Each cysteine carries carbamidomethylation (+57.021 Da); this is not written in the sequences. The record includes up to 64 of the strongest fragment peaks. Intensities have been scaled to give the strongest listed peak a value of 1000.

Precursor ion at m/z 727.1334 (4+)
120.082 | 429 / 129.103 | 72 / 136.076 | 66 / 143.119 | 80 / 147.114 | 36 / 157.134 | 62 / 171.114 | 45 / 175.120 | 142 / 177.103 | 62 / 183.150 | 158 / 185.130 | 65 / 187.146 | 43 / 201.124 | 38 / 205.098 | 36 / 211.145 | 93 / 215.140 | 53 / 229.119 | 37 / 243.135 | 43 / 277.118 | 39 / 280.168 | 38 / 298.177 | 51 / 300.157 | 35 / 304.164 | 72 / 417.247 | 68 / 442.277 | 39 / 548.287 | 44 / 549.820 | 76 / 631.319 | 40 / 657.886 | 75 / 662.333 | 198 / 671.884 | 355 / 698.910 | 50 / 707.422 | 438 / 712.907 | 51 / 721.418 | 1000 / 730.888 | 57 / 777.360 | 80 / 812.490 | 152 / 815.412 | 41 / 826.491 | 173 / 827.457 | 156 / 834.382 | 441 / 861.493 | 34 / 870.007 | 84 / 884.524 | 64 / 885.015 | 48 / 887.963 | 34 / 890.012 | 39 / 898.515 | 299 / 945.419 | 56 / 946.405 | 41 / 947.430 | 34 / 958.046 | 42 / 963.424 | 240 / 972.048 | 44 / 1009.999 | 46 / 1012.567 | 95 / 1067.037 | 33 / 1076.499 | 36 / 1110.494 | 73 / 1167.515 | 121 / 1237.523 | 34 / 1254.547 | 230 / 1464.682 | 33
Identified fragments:
147.114,y1 +K
631.319,y5
827.457,y7 +PV
1012.567,y9 +GK
730.888,y13^2
887.963,y16^2 +SNL
1009.999,y18^2 +DE
185.130,b2 +IA
129.103,y1-H2O
157.134,a2
120.082,Imm-F
136.076,Imm-Y
Interpretation: IAIETVM(ox)IDESNLADYVGKPVFHAEK (leaning, 65%); something else (doubtful, 35%)

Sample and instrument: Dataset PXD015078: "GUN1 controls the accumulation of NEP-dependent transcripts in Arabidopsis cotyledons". Species sampled: Arabidopsis thaliana. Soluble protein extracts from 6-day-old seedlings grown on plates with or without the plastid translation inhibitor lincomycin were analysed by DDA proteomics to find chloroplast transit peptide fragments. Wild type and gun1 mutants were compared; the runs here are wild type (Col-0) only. Experimental condition: strain: Col-0; genotype: wild type; material: seedlings (cotyledons); treatment: lincomycin; time: 6 days after sowing; extract: soluble protein fraction. Digestion enzyme: trypsin. Acquired on Q Exactive.